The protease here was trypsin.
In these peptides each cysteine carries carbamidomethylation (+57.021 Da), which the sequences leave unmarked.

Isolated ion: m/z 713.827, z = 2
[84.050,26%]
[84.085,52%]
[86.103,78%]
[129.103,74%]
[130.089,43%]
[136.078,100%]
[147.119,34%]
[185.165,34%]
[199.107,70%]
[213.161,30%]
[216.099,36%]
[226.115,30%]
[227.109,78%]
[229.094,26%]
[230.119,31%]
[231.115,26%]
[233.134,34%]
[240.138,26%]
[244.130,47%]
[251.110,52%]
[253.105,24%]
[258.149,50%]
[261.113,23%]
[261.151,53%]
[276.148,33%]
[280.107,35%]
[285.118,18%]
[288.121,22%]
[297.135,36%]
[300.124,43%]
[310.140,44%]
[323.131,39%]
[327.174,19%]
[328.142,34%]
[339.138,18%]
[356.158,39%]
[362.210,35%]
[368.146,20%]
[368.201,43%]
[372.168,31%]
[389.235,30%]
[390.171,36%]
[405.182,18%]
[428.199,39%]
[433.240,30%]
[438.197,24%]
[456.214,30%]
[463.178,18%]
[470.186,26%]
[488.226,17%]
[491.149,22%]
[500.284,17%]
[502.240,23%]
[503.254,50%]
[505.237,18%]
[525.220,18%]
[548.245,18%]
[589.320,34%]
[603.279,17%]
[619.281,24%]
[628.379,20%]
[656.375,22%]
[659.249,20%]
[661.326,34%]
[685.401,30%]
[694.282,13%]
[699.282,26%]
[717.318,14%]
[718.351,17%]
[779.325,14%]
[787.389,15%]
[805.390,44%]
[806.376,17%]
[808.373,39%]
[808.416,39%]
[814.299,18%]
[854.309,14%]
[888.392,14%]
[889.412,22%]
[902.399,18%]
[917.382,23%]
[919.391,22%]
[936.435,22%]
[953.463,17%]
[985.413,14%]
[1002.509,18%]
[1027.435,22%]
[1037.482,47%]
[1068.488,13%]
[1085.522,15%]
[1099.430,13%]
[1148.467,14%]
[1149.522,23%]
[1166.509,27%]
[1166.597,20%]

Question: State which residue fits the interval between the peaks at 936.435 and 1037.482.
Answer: A difference of 101.047 is observed; it matches threonine (T), residue mass 101.048.

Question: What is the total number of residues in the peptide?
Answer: A total of 12 residues.

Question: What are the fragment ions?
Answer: 261.151 [y2+ +NK], 362.210 [y3+ +T], 433.240 [y4+ +A], 661.326 [y6+ +NN], 936.435 [y8+ +QF], 1037.482 [y9+ +T], 390.171 [b3+ +YPE], 619.281 [b5+ +TQ], 1166.509 [b10+], 129.103 [y1-H2O+], 244.130 [y2-NH3+], 1149.522 [y10-NH3+], 136.078 [imm(Y)]

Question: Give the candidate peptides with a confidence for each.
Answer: YPETQFNNATNK
ID confidence: 0.99

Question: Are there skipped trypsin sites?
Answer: It has none.